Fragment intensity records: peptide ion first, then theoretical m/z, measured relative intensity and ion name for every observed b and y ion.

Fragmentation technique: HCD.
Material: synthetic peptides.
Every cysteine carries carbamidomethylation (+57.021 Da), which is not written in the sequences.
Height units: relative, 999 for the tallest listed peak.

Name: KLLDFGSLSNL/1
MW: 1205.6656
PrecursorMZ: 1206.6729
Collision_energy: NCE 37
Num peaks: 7
242.186 253 b2
355.270 999 b3
470.297 782 b4
617.366 230 b5
674.387 231 b6
761.419 344 b7
874.503 239 b8

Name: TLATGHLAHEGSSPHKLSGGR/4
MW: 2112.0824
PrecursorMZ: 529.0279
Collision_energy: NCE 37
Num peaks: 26
175.119 275 y1
215.139 704 b2
286.176 118 b3
309.190 120 y6^2
376.194 376 y4
377.720 211 y7^2
426.246 322 y8^2
489.278 999 y5
541.789 246 y11^2
542.278 276 b16^3
557.289 364 y16^3
576.296 203 y17^3
606.310 410 y12^2
609.978 301 y18^3
617.373 605 y6
627.990 156 b19^3
633.658 842 y19^3
674.839 374 y13^2
710.358 759 y14^2
754.432 292 y7
766.900 545 y15^2
835.430 136 y16^2
851.485 268 y8
1082.570 246 y11
1211.613 192 y12
1881.957 125 b19

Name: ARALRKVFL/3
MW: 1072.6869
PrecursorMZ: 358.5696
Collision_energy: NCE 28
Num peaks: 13
132.102 574 y1
228.146 42 b2
279.170 146 y2
284.688 87 b5^2
299.183 32 b3
348.735 537 b6^2
398.269 510 b7^2
412.267 69 b4
423.782 60 y7^2
471.803 999 b8^2
506.334 20 y4
568.368 35 b5
795.531 24 b7

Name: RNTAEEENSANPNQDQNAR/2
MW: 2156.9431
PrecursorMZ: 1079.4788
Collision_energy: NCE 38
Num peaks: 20
175.119 329 y1
246.156 131 y2
271.151 137 b2
360.199 94 y3
488.258 999 y4
572.279 218 b5
701.321 224 b6
731.343 87 y6
830.364 144 b7
942.439 441 y8
944.407 117 b8
1031.439 123 b9
1056.482 171 y9
1127.519 87 y10
1214.551 123 y11
1216.519 474 b11
1328.594 159 y12
1457.636 119 y13
1586.679 97 y14
1670.700 250 b15

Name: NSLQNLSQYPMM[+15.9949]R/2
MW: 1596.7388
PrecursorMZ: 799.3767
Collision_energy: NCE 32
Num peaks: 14
175.119 280 y1
202.082 388 b2
315.166 438 b3
322.154 73 y2
443.225 179 b4
550.248 999 y4
557.268 75 b5
670.352 101 b6
713.311 405 y5
841.370 207 y6
928.402 852 y7
1041.486 255 y8
1155.529 361 y9
1283.587 197 y10

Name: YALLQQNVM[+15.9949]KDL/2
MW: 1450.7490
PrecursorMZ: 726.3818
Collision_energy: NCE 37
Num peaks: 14
132.102 10 y1
235.108 999 b2
247.129 10 y2
348.192 343 b3
375.224 182 y3
461.276 28 b4
522.259 123 y4
589.334 9 b5
621.328 40 y5
735.371 52 y6
863.429 28 y7
991.488 33 y8
1104.572 39 y9
1217.656 11 y10

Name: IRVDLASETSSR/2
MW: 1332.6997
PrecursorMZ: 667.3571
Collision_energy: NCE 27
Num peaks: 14
175.119 225 y1
270.192 160 b2
450.231 443 y4
484.288 899 b4
579.273 50 y5
666.305 214 y6
737.342 180 y7
850.427 999 y8
884.484 401 b8
965.453 237 y9
985.531 81 b9
1064.522 447 y10
1072.563 83 b10
1159.595 92 b11

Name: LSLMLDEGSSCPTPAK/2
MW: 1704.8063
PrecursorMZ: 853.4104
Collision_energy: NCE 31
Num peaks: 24
147.113 88 y1
201.123 253 b2
218.150 54 y2
314.207 401 b3
315.203 636 y3
416.250 44 y4
445.248 220 b4
513.303 459 y5
517.235 5 y10^2
558.332 30 b5
631.290 17 y12^2
673.334 161 y6
696.810 18 y13^2
753.352 7 y14^2
760.366 190 y7
802.401 14 b7
847.398 190 y8
904.419 650 y9
1033.462 450 y10
1148.489 999 y11
1261.573 706 y12
1392.613 253 y13
1505.697 33 y14
1592.729 17 y15

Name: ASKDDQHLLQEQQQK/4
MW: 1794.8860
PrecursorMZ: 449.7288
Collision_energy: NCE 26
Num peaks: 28
147.113 328 y1
159.076 122 b2
266.148 26 y4^2
275.171 124 y2
287.171 28 b3
299.147 45 b8^3
330.669 18 y5^2
336.842 24 b9^3
379.528 66 b10^3
391.675 471 b7^2
402.198 32 b4
403.230 276 y3
422.542 63 b11^3
448.217 990 b8^2
504.759 999 b9^2
517.225 140 b5
531.289 240 y4
568.788 866 b10^2
575.624 30 y14^3
633.310 547 b11^2
645.284 55 b6
660.331 259 y5
697.339 92 b12^2
697.855 84 y11^2
761.368 20 b13^2
782.343 134 b7
895.427 78 b8
1008.511 56 b9

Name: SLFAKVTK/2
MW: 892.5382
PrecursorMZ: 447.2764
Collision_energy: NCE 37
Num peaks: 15
147.113 319 y1
201.123 724 b2
248.160 658 y2
273.684 30 y5^2
347.218 788 y6^2
347.229 788 y3
348.192 129 b3
403.760 32 y7^2
419.229 37 b4
475.324 438 y4
546.361 778 y5
547.324 226 b5
646.392 44 b6
693.429 999 y6
806.513 16 y7

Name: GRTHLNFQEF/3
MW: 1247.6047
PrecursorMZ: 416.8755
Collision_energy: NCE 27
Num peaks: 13
166.086 999 y1
214.130 15 b2
226.622 18 b4^2
283.164 68 b5^2
340.185 729 b6^2
413.720 684 b7^2
452.236 175 b4
477.749 473 b8^2
542.270 190 b9^2
565.320 180 b5
679.363 250 b6
826.432 180 b7
954.490 56 b8

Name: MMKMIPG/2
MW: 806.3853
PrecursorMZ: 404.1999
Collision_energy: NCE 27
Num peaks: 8
173.092 999 y2
263.088 14 b2
286.176 27 y3
391.183 113 b3
522.224 202 b4
545.312 63 y5
635.308 146 b5
676.352 43 y6

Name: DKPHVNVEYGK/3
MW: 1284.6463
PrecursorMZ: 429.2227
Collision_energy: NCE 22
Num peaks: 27
147.113 32 y1
204.134 29 y2
239.624 60 b4^2
244.129 48 b2
289.158 98 b5^2
298.158 13 y5^2
346.180 112 b6^2
355.179 8 y6^2
367.198 107 y3
395.714 45 b7^2
404.714 77 y7^2
460.235 98 b8^2
473.243 59 y8^2
478.241 263 b4
496.240 87 y4
521.769 999 y9^2
541.767 28 b9^2
570.278 39 b10^2
577.309 20 b5
585.817 26 y10^2
595.309 104 y5
691.352 21 b6
709.352 200 y6
790.421 7 b7
808.420 52 y7
919.463 28 b8
945.479 8 y8

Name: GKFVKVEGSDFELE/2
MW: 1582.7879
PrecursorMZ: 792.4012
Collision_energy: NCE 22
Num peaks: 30
148.060 83 y1
186.124 137 b2
261.145 424 y2
333.192 45 b3
390.187 59 y3
432.261 137 b4
524.277 19 b10^2
537.255 52 y4
560.355 66 b5
597.811 55 b11^2
652.282 13 y5
659.424 112 b6
662.333 797 b12^2
699.843 9 y12^2
718.875 999 b13^2
739.314 10 y6
763.891 5 y13^2
788.466 122 b7
796.336 60 y7
845.488 24 b8
925.379 45 y8
932.520 28 b9
1024.447 26 y9
1047.547 48 b10
1152.542 34 y10
1194.615 55 b11
1251.610 30 y11
1323.658 173 b12
1398.679 46 y12
1436.742 13 b13